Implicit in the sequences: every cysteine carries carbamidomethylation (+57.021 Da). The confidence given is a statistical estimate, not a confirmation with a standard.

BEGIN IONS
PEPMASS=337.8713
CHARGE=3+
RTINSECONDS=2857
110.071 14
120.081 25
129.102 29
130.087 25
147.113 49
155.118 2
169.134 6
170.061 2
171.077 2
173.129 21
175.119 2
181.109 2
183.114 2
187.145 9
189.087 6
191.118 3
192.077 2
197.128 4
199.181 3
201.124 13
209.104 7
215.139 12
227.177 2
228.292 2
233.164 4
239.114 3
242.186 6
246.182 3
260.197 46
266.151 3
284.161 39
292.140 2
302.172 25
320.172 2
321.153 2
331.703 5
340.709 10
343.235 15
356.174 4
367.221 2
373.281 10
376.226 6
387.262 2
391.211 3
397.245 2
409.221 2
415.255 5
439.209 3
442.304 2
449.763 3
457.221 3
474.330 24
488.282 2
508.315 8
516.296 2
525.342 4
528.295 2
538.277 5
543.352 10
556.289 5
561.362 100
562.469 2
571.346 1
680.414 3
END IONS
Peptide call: LFAHTVPVK - 0.99
Mods: none
Chemical formula: C49H78N12O11
Share of listed intensity explained: 36%
From protein: Uncharacterized protein (101735573, A0A8R1WKW4)
Protein's organism: Bombyx mori
Residues the ladder does not order: none
What each peak is: 110.071 (imm. H), 120.081 (imm. F), 129.102 (y1-18), 130.087 (y1-17), 147.113 (y1), 233.164 (a2), 246.182 (y2), 331.703 (y6-18(2+)), 340.709 (y6(2+)), 343.235 (y3), 356.174 (internal FAH), 367.221 (y7-18(2+)), 376.226 (y7(2+)), 397.245 (internal TVPV), 409.221 (internal AHTV), 442.304 (y4), 449.763 (y8(2+)), 457.221 (internal FAHT), 525.342 (y5-18), 543.352 (y5), 680.414 (y6)

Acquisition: Sample species: Bombyx mori. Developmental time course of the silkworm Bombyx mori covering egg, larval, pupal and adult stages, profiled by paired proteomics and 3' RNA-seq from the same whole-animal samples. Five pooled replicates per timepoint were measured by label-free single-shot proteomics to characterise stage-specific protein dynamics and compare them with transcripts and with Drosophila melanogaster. Sample conditions: material: whole animal; time: pupa, day 3 post-pupation; stage: pupa. The digest was prepared with trypsin. Instrument: Orbitrap Exploris 480; fragmentation: HCD.